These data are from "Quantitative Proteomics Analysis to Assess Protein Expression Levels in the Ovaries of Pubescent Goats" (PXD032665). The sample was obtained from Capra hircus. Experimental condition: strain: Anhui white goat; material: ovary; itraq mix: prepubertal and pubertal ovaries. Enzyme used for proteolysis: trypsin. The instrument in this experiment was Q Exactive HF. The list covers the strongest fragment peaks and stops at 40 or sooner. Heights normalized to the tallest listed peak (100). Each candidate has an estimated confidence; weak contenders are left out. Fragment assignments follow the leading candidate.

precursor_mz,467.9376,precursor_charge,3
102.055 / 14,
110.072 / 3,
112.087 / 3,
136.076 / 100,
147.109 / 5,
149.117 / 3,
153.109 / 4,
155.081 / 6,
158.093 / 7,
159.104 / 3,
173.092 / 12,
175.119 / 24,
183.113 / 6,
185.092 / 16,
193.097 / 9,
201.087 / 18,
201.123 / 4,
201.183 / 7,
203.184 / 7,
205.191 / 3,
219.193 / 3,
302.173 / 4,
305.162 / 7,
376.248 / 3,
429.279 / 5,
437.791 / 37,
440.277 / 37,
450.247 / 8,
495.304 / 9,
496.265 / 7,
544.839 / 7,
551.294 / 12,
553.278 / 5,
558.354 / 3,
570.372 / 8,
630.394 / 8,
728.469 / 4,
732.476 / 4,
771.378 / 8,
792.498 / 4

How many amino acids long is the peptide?
10 residues.

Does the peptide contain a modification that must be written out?
Yes, it bears acetylation on the N-terminus and an iTRAQ 8-plex tag on K9.

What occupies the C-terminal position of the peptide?
Arginine (R).

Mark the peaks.
175.119 y1 +R, 437.791 y5++, 495.304 y6++ +D, 544.839 y7++ +V, 185.092 b2 +(ac)-AA, 158.093 y1-NH3, 429.279 y5-NH3++, 102.055 Imm-E, 112.087 Imm-R-NH3

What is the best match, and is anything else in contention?
* (ac)-AAEVDGPLK(itraq8)R	secure

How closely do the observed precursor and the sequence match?
Against the calculated m/z of 467.9383, the error is -1.5 ppm.

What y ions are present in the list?
y1, y5, y6 and y7.

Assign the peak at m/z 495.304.
The ion observed at m/z 495.304 is y6++. It represents the last 6 residues (DGPLKR), charge 2+.